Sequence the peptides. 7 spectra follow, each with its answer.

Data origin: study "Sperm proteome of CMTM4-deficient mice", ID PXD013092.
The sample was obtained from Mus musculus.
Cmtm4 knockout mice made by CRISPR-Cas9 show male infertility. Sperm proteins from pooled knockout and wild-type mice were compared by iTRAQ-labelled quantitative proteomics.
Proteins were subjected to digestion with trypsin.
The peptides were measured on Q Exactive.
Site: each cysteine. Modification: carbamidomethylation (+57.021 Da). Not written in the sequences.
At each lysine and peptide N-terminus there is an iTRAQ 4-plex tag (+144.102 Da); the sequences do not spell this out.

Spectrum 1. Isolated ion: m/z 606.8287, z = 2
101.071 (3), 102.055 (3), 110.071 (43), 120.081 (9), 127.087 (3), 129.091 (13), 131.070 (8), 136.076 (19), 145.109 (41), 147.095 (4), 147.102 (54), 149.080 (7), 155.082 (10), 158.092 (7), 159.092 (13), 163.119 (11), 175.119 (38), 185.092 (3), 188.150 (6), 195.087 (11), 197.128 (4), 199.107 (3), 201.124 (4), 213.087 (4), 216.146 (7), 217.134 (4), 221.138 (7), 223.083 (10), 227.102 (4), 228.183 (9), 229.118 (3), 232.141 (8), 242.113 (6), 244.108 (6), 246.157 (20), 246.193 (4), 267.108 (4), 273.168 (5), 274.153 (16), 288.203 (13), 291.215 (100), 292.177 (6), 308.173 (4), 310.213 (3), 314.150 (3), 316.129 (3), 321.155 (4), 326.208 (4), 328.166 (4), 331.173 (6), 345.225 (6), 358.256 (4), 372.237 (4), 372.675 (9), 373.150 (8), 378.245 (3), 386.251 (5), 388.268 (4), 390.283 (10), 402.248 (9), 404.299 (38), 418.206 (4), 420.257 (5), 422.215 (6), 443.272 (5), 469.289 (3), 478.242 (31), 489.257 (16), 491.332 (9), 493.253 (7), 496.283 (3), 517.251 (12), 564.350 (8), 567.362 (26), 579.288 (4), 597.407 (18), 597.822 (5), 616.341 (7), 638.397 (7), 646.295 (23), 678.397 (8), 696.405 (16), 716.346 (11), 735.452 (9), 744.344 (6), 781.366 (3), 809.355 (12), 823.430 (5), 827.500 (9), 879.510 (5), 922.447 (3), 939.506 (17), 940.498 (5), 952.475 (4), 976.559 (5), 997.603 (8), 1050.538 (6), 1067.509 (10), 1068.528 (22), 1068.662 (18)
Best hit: EGWEYLK, high
Mods: only the fixed ones | Precursor mass error: -0.1 ppm | Explained intensity: 38%
Matched peaks:
291.215  y1
404.299  y2
567.362  y3
696.405  y4
939.506  y6
274.153  b1
331.173  b2
517.251  b3
646.295  b4
809.355  b5
922.447  b6
678.397  y4-H2O
246.157  a1
489.257  a3
781.366  a5
597.822  parent-H2O^2
373.150  internal GWE
102.055  Imm-E
136.076  Imm-Y
159.092  Imm-W
145.109  whole tag

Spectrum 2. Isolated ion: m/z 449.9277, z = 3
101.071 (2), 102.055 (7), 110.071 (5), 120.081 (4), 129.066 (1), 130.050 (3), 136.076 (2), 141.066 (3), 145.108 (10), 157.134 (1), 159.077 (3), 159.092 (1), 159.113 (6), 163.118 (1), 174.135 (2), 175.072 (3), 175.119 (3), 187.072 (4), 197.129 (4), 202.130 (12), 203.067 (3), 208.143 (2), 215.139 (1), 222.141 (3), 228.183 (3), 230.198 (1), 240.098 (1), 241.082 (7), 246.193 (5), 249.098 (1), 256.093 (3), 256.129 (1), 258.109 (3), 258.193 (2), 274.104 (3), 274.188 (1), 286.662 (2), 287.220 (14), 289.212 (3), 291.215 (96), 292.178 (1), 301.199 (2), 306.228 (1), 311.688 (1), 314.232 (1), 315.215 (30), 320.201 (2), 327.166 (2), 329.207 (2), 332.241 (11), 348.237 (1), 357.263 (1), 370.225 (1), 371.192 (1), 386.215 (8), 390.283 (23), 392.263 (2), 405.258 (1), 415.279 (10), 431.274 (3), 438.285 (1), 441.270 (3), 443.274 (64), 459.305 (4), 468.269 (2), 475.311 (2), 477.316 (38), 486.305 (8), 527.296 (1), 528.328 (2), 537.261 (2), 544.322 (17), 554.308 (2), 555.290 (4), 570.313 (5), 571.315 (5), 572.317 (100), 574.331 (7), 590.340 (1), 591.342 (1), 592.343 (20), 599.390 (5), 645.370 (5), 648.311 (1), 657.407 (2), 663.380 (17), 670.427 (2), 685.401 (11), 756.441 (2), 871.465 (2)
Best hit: GIQEIADSVK, high
Mods: only the fixed ones | Precursor mass error: -2.7 ppm | Explained intensity: 78%
Matched peaks:
291.215  y1
390.283  y2
477.316  y3
592.343  y4
663.380  y5
202.130  b1
315.215  b2
443.274  b3
572.317  b4
685.401  b5
756.441  b6
871.465  b7
274.188  y1-NH3
459.305  y3-H2O
574.331  y4-H2O
645.370  y5-H2O
554.308  b4-H2O
555.290  b4-NH3
174.135  a1
287.220  a2
415.279  a3
544.322  a4
657.407  a5
159.077  internal AD-CO
175.072  internal DS-CO
187.072  internal AD
203.067  internal DS
240.098  internal QE-H2O
256.093  internal ADS-H2O
258.109  internal QE
274.104  internal ADS
371.192  internal IQE
101.071  Imm-Q
102.055  Imm-E
145.108  whole tag

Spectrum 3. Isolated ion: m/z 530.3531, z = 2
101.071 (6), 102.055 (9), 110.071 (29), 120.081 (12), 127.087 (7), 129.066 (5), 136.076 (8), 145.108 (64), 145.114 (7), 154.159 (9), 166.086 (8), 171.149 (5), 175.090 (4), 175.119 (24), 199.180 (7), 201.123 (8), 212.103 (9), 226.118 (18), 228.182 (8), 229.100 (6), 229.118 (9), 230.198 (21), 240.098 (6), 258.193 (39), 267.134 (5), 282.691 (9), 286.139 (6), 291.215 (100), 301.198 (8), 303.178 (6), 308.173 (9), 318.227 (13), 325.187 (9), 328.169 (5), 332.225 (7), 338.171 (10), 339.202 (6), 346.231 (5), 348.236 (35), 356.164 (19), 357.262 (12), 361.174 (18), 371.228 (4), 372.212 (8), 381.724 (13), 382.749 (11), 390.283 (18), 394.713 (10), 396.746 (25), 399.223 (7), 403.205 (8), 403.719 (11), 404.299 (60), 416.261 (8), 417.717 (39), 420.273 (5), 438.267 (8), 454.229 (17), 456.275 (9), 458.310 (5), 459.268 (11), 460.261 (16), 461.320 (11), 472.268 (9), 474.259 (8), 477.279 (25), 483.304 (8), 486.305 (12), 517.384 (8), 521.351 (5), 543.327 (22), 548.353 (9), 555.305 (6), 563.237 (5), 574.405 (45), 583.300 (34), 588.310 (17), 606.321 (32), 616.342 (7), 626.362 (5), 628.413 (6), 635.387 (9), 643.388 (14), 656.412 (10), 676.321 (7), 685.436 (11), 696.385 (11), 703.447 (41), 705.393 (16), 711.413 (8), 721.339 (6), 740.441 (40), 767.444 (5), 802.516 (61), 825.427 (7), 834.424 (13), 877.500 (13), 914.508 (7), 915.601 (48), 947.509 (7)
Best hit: IVEGILK, high
Mods: only the fixed ones | Precursor mass error: -2.5 ppm | Explained intensity: 36%
Matched peaks:
291.215  y1
404.299  y2
517.384  y3
574.405  y4
703.447  y5
802.516  y6
258.193  b1
357.262  b2
486.305  b3
543.327  b4
656.412  b5
685.436  y5-H2O
230.198  a1
458.310  a3
628.413  a5
521.351  parent-H2O^2
286.139  internal VEG
399.223  internal VEGI
102.055  Imm-E
145.108  whole tag

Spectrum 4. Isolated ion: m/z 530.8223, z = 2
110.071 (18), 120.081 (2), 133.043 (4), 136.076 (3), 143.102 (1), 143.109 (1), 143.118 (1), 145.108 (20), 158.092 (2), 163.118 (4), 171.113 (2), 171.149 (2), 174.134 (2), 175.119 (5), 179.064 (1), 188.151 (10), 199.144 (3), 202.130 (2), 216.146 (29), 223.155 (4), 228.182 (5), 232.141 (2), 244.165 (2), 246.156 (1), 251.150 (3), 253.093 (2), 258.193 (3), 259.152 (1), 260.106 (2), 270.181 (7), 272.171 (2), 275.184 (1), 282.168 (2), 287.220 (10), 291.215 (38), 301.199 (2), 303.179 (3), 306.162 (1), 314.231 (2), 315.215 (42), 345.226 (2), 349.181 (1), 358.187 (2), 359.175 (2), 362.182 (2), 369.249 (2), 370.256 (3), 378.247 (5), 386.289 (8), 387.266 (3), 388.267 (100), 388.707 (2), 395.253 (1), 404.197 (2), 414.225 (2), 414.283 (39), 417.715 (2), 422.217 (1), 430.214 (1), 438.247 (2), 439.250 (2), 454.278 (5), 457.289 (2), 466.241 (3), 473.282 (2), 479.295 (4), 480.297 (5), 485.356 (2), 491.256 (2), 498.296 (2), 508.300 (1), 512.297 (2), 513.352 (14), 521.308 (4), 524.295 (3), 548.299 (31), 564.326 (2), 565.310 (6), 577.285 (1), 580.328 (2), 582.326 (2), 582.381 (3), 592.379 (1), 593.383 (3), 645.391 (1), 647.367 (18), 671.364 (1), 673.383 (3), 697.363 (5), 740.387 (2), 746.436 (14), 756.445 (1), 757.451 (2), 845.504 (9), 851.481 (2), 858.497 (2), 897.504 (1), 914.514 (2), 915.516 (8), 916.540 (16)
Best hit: AVVVCPK, high
Mods: only the fixed ones | Precursor mass error: -5.1 ppm | Explained intensity: 65%
Matched peaks:
291.215  y1
388.267  y2
548.299  y3
647.367  y4
746.436  y5
845.504  y6
216.146  b1
315.215  b2
414.283  b3
513.352  b4
673.383  b5
370.256  y2-H2O
188.151  a1
287.220  a2
386.289  a3
485.356  a4
645.391  a5
171.149  internal VV-CO
199.144  internal VV
260.106  internal VC
359.175  internal VVC
133.043  Imm-C(cam)
145.108  whole tag

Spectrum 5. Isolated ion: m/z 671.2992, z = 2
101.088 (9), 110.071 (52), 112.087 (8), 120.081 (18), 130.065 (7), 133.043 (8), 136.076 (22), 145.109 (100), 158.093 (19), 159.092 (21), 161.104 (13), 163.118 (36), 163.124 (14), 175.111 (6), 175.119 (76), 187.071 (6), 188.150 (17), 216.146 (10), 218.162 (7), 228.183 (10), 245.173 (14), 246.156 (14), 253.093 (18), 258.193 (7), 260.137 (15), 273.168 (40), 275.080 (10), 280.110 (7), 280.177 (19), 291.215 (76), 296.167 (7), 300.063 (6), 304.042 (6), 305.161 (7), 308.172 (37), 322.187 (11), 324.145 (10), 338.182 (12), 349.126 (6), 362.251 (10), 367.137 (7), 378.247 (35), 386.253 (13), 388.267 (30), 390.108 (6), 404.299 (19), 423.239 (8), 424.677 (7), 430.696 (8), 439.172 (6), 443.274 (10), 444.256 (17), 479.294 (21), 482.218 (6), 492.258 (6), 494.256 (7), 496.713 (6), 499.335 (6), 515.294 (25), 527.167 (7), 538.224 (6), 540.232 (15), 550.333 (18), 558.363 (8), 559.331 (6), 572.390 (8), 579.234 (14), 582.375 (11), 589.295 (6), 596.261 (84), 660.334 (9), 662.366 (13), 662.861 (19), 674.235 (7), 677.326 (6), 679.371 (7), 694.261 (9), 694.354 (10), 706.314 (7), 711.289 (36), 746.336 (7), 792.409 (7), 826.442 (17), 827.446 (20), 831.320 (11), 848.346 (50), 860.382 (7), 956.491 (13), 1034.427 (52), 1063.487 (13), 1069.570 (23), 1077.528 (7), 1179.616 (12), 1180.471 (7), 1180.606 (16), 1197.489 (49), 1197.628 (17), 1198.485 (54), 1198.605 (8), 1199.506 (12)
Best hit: YWHDNCFR, high
Mods: only the fixed ones | Precursor mass error: -0.3 ppm | Explained intensity: 42%
Matched peaks:
175.119  y1
322.187  y2
482.218  y3
596.261  y4
711.289  y5
848.346  y6
424.677  y6^2
1034.427  y7
308.172  b1
494.256  b2
746.336  b4
860.382  b5
430.696  b5^2
158.093  y1-NH3
305.161  y2-NH3
579.234  y4-NH3
694.261  y5-NH3
831.320  y6-NH3
280.177  a1
367.137  internal HDN
390.108  internal DNC
439.172  internal WHD
527.167  internal HDNC
110.071  Imm-H
112.087  Imm-R-NH3
120.081  Imm-F
133.043  Imm-C(cam)
136.076  Imm-Y
159.092  Imm-W
145.109  whole tag

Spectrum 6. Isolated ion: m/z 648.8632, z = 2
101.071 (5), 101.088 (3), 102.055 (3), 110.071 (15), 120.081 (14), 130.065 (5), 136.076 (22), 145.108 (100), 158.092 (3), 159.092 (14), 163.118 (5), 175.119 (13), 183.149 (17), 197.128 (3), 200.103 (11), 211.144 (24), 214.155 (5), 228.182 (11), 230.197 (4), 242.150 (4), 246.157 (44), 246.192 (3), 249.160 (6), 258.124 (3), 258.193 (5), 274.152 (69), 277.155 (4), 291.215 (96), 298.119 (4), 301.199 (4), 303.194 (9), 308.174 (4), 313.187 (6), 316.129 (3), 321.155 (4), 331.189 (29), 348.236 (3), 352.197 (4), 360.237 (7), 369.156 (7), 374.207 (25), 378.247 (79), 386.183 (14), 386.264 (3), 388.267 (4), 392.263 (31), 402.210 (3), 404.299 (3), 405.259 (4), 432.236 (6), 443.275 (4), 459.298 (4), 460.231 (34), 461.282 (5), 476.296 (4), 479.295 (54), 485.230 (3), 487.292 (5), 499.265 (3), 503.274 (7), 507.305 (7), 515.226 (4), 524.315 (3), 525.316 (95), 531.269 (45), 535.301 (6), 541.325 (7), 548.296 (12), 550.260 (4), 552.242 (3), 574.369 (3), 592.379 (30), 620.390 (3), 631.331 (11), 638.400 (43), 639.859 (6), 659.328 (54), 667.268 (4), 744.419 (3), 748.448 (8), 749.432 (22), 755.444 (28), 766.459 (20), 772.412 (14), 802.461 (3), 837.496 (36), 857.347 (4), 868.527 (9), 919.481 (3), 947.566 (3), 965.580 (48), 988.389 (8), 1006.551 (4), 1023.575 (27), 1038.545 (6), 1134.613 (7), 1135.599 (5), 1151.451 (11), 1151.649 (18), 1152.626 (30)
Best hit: EWAQIFSK, high
Mods: only the fixed ones | Precursor mass error: +0.1 ppm | Explained intensity: 60%
Matched peaks:
291.215  y1
378.247  y2
525.316  y3
638.400  y4
766.459  y5
837.496  y6
1023.575  y7
274.152  b1
460.231  b2
531.269  b3
659.328  b4
772.412  b5
919.481  b6
360.237  y2-H2O
507.305  y3-H2O
620.390  y4-H2O
748.448  y5-H2O
749.432  y5-NH3
1006.551  y7-NH3
246.157  a1
432.236  a2
503.274  a3
631.331  a4
744.419  a5
639.859  parent-H2O^2
200.103  internal AQ
214.155  internal QI-CO
242.150  internal QI
258.124  internal WA
313.187  internal AQI
386.183  internal WAQ
499.265  internal WAQI
101.071  Imm-Q
102.055  Imm-E
120.081  Imm-F
159.092  Imm-W
145.108  whole tag

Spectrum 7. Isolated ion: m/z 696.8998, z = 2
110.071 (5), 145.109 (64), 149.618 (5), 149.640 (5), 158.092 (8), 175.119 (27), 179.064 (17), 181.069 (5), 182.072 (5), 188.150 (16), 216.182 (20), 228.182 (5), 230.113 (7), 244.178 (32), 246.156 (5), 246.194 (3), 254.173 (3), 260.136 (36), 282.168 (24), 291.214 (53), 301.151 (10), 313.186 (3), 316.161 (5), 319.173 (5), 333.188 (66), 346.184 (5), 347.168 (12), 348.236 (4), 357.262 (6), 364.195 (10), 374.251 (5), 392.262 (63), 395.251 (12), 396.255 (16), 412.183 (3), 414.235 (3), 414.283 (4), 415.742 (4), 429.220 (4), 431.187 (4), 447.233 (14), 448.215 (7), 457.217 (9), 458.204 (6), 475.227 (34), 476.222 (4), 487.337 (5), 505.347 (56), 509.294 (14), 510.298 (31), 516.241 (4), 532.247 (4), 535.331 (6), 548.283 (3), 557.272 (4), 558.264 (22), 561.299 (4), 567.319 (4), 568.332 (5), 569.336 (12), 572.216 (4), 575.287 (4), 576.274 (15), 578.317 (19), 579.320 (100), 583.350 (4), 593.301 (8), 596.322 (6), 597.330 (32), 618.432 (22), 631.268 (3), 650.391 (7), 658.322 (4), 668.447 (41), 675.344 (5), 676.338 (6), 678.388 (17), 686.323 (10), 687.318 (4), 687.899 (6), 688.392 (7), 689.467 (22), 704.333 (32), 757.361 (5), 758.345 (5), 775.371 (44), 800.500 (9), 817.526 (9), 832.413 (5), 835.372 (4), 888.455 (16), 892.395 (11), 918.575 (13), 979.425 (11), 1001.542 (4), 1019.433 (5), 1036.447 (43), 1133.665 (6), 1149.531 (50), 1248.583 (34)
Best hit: DSQTQAILTK, high
Mods: only the fixed ones | Precursor mass error: -1.0 ppm | Explained intensity: 43%
Matched peaks:
291.214  y1
392.262  y2
505.347  y3
618.432  y4
689.467  y5
817.526  y6
918.575  y7
1133.665  y9
260.136  b1
347.168  b2
475.227  b3
576.274  b4
704.333  b5
775.371  b6
888.455  b7
1001.542  b8
374.251  y2-H2O
487.337  y3-H2O
800.500  y6-NH3
457.217  b3-H2O
458.204  b3-NH3
558.264  b4-H2O
686.323  b5-H2O
757.361  b6-H2O
758.345  b6-NH3
319.173  a2
447.233  a3
548.283  a4
676.338  a5
687.899  parent-H2O^2
688.392  parent-NH3^2
301.151  internal TQA
313.186  internal QAI
414.235  internal TQAI
145.109  whole tag